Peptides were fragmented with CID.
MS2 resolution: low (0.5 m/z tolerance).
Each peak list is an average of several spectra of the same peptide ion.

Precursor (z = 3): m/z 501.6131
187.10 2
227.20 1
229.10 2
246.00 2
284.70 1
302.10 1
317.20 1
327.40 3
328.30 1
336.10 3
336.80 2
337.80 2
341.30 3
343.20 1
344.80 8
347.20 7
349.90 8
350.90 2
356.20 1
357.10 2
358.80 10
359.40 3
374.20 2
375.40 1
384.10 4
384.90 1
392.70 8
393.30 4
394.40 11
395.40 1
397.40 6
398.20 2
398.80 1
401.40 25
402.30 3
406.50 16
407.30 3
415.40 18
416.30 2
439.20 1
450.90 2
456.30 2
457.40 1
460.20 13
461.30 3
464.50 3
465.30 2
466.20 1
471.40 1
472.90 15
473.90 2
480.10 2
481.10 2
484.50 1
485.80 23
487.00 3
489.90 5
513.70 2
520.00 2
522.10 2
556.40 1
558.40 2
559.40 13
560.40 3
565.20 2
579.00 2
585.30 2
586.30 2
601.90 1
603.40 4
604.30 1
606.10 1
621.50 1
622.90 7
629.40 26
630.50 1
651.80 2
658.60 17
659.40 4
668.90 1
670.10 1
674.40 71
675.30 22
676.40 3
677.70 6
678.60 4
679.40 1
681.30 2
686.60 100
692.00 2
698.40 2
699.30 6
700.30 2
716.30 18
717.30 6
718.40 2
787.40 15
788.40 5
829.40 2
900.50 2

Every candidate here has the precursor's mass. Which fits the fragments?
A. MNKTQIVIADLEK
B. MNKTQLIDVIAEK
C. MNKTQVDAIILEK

Option B. Ion matches (b and y): 17 for A, 25 for B and 12 for C.

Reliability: almost certain, 99%
Annotation: 246.00: b2+; 347.20: y3+; 349.90: b6-H2O++; 358.80: b6++; 394.40: y7++; 406.50: b7-H2O++; 415.40: b7++; 450.90: y8++; 460.20: y4+; 461.30: y4+ isotope; 472.90: b8++; 559.40: y5+; 560.40: y5+ isotope; 603.40: b5+; 604.30: b5+ isotope; 629.40: y11++; 674.40: y6+; 675.30: y6+ isotope; 686.60: y12++; 716.30: b6+; 717.30: b6+ isotope; 787.40: y7+; 788.40: y7+ isotope; 829.40: b7+; 900.50: y8+